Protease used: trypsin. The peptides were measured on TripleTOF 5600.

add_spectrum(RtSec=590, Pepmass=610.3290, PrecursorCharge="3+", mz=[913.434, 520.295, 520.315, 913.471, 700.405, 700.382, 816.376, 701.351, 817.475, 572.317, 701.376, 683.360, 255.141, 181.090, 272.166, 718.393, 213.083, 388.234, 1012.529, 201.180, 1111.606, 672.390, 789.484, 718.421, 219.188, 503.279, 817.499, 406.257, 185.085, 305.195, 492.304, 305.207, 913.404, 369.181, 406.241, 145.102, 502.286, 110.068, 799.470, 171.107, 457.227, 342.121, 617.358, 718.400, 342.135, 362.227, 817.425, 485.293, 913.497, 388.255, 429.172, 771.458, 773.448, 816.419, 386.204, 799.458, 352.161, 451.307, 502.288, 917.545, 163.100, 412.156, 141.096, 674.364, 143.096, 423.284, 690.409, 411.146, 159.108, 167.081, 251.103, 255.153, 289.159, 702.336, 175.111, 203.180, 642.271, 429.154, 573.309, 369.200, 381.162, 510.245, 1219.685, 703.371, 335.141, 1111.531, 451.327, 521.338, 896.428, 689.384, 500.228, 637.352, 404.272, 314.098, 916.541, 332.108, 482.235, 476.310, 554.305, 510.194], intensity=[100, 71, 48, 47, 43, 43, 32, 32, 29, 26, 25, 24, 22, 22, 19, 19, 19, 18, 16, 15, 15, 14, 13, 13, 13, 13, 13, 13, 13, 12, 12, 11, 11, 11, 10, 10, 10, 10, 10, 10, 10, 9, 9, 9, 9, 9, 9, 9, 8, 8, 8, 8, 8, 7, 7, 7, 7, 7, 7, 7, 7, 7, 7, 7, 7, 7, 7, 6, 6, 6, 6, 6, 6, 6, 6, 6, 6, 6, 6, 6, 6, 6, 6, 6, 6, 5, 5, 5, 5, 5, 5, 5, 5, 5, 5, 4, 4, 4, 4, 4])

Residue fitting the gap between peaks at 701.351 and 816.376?
gap=115.025; residue=aspartate (D); residue mass=115.027

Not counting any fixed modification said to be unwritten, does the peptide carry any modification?
Yes, this peptide has an iTRAQ 8-plex tag on the N-terminus.

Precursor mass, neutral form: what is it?
1827.965 Da, from (m/z − 1.00728) × 3.

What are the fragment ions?
mz,ion
272.166,y2 +PR
572.317,y5 +SVN
701.351,y6 +E
816.376,y7 +D
913.434,y8 +P
457.227,y8^2
406.257,b1 +[+304.2054]-T
520.295,b2 +N
617.358,b3 +P
718.400,b4 +T
817.475,b5 +V
916.541,b6 +V
255.141,y2-NH3
369.181,y3-NH3
554.305,y5-H2O
683.360,y6-H2O
896.428,y8-NH3
703.371,y13-H2O^2
502.288,b2-H2O
503.279,b2-NH3
700.382,b4-H2O
701.376,b4-NH3
799.458,b5-H2O
1111.606,b8-NH3
492.304,a2
690.409,a4
314.098,DES-H2O internal
332.108,DES internal
642.271,PDESVN internal

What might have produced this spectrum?
[+304.2054]-TNPTVVPDESVNPR
Probability correct: 0.99

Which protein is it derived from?
Glycosyltransferase (Ahy_A03g016568, A0A445E3P5), residues 140 to 153.